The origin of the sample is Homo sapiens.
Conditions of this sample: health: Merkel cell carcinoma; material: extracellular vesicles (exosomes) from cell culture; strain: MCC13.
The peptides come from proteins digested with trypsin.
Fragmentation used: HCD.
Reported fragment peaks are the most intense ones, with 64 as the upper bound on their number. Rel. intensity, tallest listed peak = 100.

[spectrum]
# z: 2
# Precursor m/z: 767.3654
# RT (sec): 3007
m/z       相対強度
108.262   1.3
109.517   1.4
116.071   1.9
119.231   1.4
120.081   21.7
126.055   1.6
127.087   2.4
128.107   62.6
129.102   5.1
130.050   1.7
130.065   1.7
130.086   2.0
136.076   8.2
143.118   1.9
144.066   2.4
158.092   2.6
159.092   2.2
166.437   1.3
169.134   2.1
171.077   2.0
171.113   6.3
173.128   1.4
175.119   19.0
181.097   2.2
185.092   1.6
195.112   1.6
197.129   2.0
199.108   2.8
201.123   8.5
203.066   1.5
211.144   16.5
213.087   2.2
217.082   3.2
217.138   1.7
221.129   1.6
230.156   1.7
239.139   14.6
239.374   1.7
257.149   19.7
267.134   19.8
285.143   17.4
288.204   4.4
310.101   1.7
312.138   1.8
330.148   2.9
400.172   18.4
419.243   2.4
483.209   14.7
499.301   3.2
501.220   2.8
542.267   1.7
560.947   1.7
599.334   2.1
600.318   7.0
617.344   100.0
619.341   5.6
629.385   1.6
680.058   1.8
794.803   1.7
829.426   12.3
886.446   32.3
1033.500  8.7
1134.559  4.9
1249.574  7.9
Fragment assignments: 175.119 is y1 +R, 288.204 is y2 +I, 419.243 is y3 +M, 617.344 is y5 +PT, 829.426 is y7 +PD, 886.446 is y8 +G, 1134.559 is y10 +TF, 1249.574 is y11 +D, 285.143 is b2 +(ac)-LE, 400.172 is b3 +D, 501.220 is b4 +T, 158.092 is y1-NH3, 599.334 is y5-H2O, 600.318 is y5-NH3, 267.134 is b2-H2O, 483.209 is b4-H2O, 128.107 is a1, 257.149 is a2, 171.113 is internal-PT-CO, 181.097 is internal-PT-H2O, 185.092 is internal-PD-CO, 199.108 is internal-PT, 213.087 is internal-PD, 217.082 is internal-DT, 312.138 is internal-PTM-H2O, 330.148 is internal-PTM, 120.081 is imm(F)
Match: (ac)-LEDTFGPDPTMIR (firm, 99%)
Modified residues: acetylation on the N-terminus | Formula: C67H104N16O23S | Theoretical neutral mass: 1532.7181 Da | Cleavages seen: 9 of 12 | From protein: CCN family member 2 (CCN2, P29279) | Precursor neutral mass: 1532.716 Da | Order taken from the database: L1-E2, P7-D8, P9-T10